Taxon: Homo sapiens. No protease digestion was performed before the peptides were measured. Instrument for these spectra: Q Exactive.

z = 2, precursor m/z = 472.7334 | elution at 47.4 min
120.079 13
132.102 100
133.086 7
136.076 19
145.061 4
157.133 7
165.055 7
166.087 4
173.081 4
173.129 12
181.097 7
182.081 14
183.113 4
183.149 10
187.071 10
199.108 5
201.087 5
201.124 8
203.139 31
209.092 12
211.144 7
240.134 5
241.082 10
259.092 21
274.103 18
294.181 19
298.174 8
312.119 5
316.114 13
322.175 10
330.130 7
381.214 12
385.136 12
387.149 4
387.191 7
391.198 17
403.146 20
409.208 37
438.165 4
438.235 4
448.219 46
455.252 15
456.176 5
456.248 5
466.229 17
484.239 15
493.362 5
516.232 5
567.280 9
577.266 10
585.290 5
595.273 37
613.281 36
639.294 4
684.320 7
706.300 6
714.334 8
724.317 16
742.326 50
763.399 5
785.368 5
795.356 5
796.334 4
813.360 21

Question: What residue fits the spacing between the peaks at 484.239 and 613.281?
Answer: A difference of 129.042 is observed; it matches glutamate (E), residue mass 129.043.

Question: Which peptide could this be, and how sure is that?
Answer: EPLSGEEAL (99%)

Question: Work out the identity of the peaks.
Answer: 132.102 -> y1, 145.061 -> int(SG), 173.129 -> int(LS-CO), 183.113 -> int(LS-H2O), 183.149 -> int(PL-CO), 187.071 -> int(GE), 199.108 -> a2, 201.087 -> int(EA), 201.124 -> int(LS), 203.139 -> y2, 209.092 -> b2-H2O, 211.144 -> int(PL), 241.082 -> int(EE-H2O), 259.092 -> int(EE), 274.103 -> int(SGE), 298.174 -> int(PLS), 312.119 -> int(EEA-H2O), 316.114 -> int(GEE), 322.175 -> b3-H2O, 330.130 -> int(EEA), 387.149 -> int(GEEA), 403.146 -> int(SGEE), 409.208 -> b4-H2O, 456.248 -> a5, 466.229 -> b5-H2O, 484.239 -> b5, 585.290 -> a6, 595.273 -> b6-H2O, 613.281 -> b6, 714.334 -> a7, 724.317 -> b7-H2O, 742.326 -> b7, 785.368 -> a8, 795.356 -> b8-H2O, 813.360 -> b8